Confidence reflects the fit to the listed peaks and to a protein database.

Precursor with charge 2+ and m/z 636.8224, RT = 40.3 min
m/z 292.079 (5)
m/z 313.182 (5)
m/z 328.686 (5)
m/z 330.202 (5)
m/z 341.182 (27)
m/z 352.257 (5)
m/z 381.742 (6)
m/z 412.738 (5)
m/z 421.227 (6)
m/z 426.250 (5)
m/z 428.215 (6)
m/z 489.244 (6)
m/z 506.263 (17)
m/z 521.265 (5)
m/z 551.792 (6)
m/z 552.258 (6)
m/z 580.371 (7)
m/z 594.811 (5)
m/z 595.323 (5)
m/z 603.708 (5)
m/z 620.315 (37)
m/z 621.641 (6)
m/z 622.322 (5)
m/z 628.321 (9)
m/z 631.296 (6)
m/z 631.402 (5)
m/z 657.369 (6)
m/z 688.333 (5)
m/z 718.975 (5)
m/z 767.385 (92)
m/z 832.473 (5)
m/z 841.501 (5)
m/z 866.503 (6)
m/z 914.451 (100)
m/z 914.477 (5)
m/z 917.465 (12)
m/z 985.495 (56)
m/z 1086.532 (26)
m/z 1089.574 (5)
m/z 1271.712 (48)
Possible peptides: {"SVTAFFNW[Dioxidation]LR": 0.85}
Modified residues: dioxidation on W8
Theoretical neutral mass: 1271.6299 Da
Precursor mass error: +0.3 ppm
Share of listed intensity explained: 63%
Backbone bonds with an ion: 6 of 9
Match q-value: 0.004
From protein: Eukaryotic translation initiation factor 4 gamma 1 (Eif4g1, Q6NZJ6)
Protein positions: 1581-1590
Measured neutral mass: 1271.630 Da
Ion assignments: y6 914.451; b7 767.385; y7 985.495; y4 620.315; b4-H2O 341.182; y8 1086.532; b5 506.263; precursor-NH3++ 628.321; y3-NH3 489.244

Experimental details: The sample was prepared from Mus musculus. Sample conditions: material: bone marrow myeloma cells; treatment: immunoprecipitation with anti-YBX1 antibody; extract: YBX1 immunoprecipitate, in-gel trypsin digest. The enzyme used for digestion was trypsin. Fragmentation was carried out by CID, with Q Exactive HF as the instrument.